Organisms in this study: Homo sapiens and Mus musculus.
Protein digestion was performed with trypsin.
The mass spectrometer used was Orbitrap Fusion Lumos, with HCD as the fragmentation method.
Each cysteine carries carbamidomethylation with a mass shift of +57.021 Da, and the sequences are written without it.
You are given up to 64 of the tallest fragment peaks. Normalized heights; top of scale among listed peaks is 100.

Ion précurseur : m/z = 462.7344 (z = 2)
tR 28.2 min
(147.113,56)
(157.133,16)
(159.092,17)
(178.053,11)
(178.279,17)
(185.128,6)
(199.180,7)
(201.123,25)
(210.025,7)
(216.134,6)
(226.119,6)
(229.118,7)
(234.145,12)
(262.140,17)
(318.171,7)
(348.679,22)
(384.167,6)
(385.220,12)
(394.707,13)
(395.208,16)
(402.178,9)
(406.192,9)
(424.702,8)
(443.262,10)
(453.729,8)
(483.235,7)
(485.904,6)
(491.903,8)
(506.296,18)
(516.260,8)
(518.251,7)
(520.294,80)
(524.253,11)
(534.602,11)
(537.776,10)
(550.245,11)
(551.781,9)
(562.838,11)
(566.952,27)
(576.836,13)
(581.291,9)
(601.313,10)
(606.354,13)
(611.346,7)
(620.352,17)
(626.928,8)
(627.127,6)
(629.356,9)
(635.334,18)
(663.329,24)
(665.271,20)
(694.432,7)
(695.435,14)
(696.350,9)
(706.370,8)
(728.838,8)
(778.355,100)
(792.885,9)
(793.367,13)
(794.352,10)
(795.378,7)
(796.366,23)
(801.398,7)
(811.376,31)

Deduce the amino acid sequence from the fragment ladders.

The precursor's neutral mass is 923.454 Da, given m/z 462.7344 and charge 2+.

Beginning at water plus a proton (19.018), read the y ions from the C-terminus:
y1 147.113: +128.095 = K
y2 262.140: +115.027 = D
y? 696.350: +434.210 = a gap that this step does not resolve
y? 811.376: +115.026 = D
Step from the final y ion to the whole peptide (MH+): 113.09 = L/I

In the b series, reading runs from the N-terminus and begins at a proton (1.007):
b2 229.118: +228.111 = a mass that would fit D + L/I, or E + V, or M + P
b3 385.220: +156.102 = R
b4 516.260: +131.040 = M
b5 663.329: +147.069 = F
b6 778.355: +115.026 = D
End of the b ladder to MH+ - H2O: 128.10 = K

The matched peptide is IDRMFDK, calculated mass 923.453 Da. These steps cannot tell L from I.

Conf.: confident, 98%
Peak assignments: 147.113 = y1 | 201.123 = a2 | 229.118 = b2 | 262.140 = y2 | 348.679 = y5^2 | 385.220 = b3 | 406.192 = y6^2 | 453.729 = precursor-H2O^2 | 516.260 = b4 | 550.245 = int DRMF | 635.334 = a5 | 663.329 = b5 | 696.350 = y5 | 778.355 = b6 | 793.367 = y6-H2O | 794.352 = y6-NH3 | 811.376 = y6